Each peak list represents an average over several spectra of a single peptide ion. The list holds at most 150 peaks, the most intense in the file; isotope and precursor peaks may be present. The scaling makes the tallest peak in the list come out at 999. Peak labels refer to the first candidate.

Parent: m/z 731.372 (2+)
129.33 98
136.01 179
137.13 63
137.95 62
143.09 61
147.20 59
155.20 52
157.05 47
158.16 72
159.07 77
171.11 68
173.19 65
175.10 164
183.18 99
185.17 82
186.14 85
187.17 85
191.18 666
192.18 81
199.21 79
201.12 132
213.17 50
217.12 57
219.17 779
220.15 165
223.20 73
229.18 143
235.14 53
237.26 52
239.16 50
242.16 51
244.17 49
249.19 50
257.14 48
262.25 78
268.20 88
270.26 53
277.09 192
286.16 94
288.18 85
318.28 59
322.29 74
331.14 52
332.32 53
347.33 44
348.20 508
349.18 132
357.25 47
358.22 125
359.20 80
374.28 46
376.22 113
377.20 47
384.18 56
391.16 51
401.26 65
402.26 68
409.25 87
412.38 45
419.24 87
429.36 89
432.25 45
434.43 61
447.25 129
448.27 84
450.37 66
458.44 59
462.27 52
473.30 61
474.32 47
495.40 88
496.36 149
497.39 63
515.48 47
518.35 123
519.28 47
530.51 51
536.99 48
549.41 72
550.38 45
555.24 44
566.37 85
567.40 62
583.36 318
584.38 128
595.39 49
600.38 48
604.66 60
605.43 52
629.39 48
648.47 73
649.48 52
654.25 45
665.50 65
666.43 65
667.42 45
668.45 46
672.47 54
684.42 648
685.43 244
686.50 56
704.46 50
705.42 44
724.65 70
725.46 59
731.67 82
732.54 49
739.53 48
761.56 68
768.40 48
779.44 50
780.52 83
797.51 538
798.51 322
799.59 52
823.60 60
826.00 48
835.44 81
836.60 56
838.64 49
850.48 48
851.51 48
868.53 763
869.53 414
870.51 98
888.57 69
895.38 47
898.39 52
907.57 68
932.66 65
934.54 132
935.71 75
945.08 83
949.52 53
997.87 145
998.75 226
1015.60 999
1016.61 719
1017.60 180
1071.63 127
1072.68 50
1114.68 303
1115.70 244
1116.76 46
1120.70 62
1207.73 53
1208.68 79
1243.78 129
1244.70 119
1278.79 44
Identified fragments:
m/z 175.10: y1 +R
m/z 322.29: y2 +F
m/z 409.25: y3 +S
m/z 496.36: y4 +S
m/z 583.36: y5 +S
m/z 684.42: y6 +T
m/z 797.51: y7 +L
m/z 868.53: y8 +A
m/z 1015.60: y9 +F
m/z 1114.68: y10 +V
m/z 1243.78: y11 +E
m/z 219.17: b2 +AF
m/z 348.20: b3 +E
m/z 447.25: b4 +V
m/z 158.16: y1-NH3
m/z 666.43: y6-H2O
m/z 779.44: y7-H2O
m/z 850.48: y8-H2O
m/z 201.12: b2-H2O
m/z 429.36: b4-H2O
m/z 191.18: a2
m/z 419.24: a4
m/z 566.37: a5 or y5-NH3
m/z 497.39: y4 isotope
m/z 584.38: y5 isotope
m/z 685.43: y6 isotope
m/z 798.51: y7 isotope
m/z 869.53: y8 isotope
m/z 1016.61: y9 isotope
m/z 1115.70: y10 isotope
m/z 1244.70: y11 isotope
Top candidate: AFEVFALTSSSFR
Confidence: 99%
Modified residues: none | Chemical formula: C68H100N16O20 | Monoisotopic mass: 1460.7300 Da | Backbone bonds with an ion: 11 of 12

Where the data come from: Taxon: Zea mays. These are HCD spectra. Low-resolution MS/MS; allow 0.5 m/z on fragment masses.